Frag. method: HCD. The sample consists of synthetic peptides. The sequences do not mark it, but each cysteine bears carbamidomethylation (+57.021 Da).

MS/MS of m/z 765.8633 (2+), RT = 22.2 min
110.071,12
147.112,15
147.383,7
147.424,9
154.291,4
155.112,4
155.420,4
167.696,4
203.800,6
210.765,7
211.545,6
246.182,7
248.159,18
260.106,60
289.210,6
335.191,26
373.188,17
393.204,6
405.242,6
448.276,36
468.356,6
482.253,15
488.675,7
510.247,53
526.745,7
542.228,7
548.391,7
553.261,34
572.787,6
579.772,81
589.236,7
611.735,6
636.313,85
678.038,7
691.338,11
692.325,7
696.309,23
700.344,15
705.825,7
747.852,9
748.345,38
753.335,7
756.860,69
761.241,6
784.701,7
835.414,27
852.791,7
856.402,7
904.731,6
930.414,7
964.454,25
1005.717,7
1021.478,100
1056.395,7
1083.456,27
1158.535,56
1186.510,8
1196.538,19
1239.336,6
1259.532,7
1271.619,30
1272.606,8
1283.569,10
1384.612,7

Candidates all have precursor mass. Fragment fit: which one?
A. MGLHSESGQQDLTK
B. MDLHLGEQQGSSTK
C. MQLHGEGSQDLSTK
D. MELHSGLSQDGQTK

(C)

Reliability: 99%
Labelled peaks:
ion	m/z
Imm-H	110.071
y1	147.112
y2	248.159
b2	260.106
y3	335.191
b3	373.188
y4	448.276
a4	482.253
b4	510.247
b10++	542.228
y11++	579.772
y12++	636.313
y13-H2O++	691.338
b6	696.309
y13++	700.344
b7	753.335
p-H2O++	756.860
y8	835.414
y9	964.454
y10	1021.478
b10	1083.456
y11	1158.535
b11	1196.538
y12	1271.619
b12	1283.569
b13	1384.612